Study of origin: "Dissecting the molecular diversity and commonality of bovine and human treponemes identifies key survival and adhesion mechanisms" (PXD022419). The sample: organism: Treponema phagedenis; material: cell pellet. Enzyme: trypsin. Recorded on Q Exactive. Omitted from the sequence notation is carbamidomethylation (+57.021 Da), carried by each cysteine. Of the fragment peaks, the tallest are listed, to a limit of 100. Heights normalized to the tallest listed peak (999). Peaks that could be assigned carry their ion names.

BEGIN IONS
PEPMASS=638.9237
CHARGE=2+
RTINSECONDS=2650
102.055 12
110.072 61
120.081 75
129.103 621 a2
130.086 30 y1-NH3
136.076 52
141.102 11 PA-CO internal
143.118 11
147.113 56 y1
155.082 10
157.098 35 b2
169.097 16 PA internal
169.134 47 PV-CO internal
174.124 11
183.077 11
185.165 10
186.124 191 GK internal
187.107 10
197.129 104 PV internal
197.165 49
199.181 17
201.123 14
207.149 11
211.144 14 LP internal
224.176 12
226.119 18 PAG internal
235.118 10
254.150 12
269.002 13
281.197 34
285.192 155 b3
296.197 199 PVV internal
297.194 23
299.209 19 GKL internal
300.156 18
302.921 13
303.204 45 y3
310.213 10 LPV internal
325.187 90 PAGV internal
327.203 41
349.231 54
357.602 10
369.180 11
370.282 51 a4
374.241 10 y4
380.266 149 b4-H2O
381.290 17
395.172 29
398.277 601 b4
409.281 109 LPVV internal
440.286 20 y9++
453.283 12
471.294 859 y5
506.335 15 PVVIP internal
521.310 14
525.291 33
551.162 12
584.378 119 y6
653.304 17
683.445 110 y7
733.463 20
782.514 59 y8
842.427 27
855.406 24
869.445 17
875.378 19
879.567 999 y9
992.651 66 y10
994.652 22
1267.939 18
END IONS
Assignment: VGKLPVVIPAGVK
ID confidence: 0.99
Also possible: none in contention
Modified residues: none | Molecular formula: C61H109N15O14 | Monoisotopic mass: 1275.8278 Da | Cleavages seen: 10 of 12 | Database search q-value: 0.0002 | Neutral mass: 1275.833 Da